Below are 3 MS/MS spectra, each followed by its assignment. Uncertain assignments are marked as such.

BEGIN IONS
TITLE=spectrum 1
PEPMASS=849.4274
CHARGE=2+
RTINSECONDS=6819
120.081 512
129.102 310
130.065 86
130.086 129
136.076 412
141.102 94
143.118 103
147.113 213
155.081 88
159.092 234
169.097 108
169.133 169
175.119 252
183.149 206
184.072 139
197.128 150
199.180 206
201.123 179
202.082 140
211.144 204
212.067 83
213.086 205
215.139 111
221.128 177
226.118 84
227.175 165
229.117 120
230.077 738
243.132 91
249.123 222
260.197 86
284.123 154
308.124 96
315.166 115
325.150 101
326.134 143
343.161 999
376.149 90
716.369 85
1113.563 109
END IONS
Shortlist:
  NDLLEPDYLAYMLK	highly likely
Bond coverage: 5 of 13
Ion assignments: 147.113 y1, 260.197 y2, 1113.563 y9, 230.077 b2, 343.161 b3, 129.102 y1-H2O, 130.086 y1-NH3, 212.067 b2-H2O, 325.150 b3-H2O, 326.134 b3-NH3, 202.082 a2, 315.166 a3, 199.180 LL-CO internal, 201.123 DL-CO internal, 213.086 PD internal, 215.139 LE-CO internal, 227.175 LL internal, 229.117 DL internal, 243.132 LE internal, 376.149 PDY internal, 136.076 imm. Y

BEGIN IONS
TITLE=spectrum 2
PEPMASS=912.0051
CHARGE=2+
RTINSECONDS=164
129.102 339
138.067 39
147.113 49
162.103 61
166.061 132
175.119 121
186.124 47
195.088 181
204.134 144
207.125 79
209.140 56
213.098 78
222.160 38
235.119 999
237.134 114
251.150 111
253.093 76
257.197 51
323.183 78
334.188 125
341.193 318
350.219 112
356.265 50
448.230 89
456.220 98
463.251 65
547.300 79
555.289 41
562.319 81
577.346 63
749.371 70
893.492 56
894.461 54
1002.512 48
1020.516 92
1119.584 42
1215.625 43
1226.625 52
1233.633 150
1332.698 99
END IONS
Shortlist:
  LKPHINVGTIGHVDHGK isolated at M+1	highly likely
Bond coverage: 9 of 16
Ion assignments: 147.113 y1, 204.134 y2, 341.193 y3, 456.220 y4, 555.289 y5, 749.371 y7, 1020.516 y10, 1119.584 y11, 1233.633 y12, 129.102 y1-H2O, 186.124 y2-H2O, 323.183 y3-H2O, 1002.512 y10-H2O, 1215.625 y12-H2O

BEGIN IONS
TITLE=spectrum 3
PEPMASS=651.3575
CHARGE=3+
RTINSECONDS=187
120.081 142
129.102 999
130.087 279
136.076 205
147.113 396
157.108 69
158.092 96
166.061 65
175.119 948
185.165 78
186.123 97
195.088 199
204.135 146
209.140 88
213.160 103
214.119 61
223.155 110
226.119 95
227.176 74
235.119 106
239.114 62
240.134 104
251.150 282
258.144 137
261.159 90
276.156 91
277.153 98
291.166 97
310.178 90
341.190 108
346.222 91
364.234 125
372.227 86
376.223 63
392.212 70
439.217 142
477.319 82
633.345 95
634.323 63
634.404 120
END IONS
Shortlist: unassigned

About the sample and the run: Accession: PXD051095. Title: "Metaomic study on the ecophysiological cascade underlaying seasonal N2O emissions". Recorded for this sample: organism: wastewater treatment plant microbial community; extract: total protein, tryptic peptides. The enzyme used for digestion was trypsin. Acquisition details: instrument Q Exactive Plus, fragmentation HCD.